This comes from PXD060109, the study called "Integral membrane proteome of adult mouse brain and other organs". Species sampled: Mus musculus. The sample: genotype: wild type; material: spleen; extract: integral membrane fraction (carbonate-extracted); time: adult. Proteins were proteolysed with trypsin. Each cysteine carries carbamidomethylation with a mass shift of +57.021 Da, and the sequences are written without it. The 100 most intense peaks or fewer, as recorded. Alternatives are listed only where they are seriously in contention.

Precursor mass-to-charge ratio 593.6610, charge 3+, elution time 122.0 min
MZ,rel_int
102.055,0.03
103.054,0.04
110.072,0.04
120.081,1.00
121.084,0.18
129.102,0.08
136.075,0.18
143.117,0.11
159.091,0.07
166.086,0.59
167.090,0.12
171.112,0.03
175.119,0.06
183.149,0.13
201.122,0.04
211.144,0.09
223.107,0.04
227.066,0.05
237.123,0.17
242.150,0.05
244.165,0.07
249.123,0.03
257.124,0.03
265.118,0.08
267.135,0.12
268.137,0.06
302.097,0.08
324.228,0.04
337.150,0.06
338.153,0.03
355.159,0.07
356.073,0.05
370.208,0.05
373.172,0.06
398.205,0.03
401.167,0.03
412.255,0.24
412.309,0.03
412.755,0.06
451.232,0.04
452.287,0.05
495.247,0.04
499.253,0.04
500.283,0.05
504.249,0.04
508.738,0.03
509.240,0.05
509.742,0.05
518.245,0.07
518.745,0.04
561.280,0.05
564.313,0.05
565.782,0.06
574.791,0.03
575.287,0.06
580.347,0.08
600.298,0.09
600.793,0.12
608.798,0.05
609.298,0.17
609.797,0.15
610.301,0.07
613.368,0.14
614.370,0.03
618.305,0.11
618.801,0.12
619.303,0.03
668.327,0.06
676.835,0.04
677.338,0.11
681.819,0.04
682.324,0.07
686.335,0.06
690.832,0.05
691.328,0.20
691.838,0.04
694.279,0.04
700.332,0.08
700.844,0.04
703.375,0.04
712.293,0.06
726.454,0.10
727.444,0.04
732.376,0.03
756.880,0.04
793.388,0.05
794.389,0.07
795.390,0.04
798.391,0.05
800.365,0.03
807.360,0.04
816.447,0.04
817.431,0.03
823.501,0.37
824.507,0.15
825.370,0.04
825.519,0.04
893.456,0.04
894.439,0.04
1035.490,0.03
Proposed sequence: TYYTGGSLIPLLQQPK
Estimated confidence: high
Not ruled out: n/a
Monoisotopic mass: 1777.9614 Da | Error: -0.1 ppm | Bonds covered: 6 of 15 | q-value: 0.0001 | Protein: Protein FAM151A (Fam151a, Q8QZW3) | Location: 325-340 | Organism: Mus musculus | Order taken from the database: T1-Y2, Y3-I9, P15-K16
Fragment annotation: 823.501 [y7], 412.255 [y7++], 136.075 [Y immonium], 237.123 [a2], 824.507 [y7 isotope], 613.368 [y5], 726.454 [y6], 265.118 [b2], 129.102 [y1-H2O], 244.165 [y2], 712.293 [b7-H2O], 412.755 [y7++ isotope], 500.283 [y4], 825.370 [b8-H2O], 614.370 [y5 isotope]